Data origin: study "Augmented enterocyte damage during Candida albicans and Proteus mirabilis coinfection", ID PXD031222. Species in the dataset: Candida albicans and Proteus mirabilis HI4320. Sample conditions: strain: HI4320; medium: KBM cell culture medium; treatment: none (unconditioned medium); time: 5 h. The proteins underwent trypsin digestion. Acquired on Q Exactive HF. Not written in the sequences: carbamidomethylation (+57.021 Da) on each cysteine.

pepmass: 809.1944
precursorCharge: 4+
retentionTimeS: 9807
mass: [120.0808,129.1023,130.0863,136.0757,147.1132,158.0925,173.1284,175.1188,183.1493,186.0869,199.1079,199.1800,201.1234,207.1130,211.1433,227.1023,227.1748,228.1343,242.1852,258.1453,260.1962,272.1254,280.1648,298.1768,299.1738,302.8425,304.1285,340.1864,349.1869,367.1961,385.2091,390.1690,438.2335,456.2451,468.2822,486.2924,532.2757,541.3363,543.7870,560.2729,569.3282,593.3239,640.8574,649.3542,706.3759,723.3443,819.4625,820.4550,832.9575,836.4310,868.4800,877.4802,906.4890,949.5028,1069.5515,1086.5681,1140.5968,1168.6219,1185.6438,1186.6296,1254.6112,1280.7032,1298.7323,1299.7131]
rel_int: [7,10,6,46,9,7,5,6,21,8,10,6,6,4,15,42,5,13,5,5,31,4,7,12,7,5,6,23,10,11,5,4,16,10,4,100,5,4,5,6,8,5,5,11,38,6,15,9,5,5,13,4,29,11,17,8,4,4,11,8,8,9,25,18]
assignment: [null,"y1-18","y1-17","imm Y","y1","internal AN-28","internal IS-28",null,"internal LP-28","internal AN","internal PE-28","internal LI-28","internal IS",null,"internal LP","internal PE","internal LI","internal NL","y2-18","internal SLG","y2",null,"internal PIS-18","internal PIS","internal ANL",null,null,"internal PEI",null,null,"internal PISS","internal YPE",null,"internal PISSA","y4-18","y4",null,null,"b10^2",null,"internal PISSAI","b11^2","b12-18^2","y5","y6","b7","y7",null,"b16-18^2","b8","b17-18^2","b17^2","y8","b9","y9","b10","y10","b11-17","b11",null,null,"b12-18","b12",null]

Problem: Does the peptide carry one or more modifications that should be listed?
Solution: Modifications to report: none.

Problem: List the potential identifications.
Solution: ETGANLHLIHVLPISSAIINAYSLGYPEIK
Reliability: near certain, 99%

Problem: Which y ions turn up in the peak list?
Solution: y1, y2, y4, y5, y6, y7, y8, y9 and y10.

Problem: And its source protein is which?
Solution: Universal stress protein (uspG2, B4EX86, Proteus mirabilis), residues 30 to 59.

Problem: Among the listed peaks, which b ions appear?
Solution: b7, b8, b9, b10, b11, b12 and b17.

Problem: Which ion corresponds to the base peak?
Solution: Peak m/z 486.2924 -> y4: the last 4 residues (PEIK), charge 1+.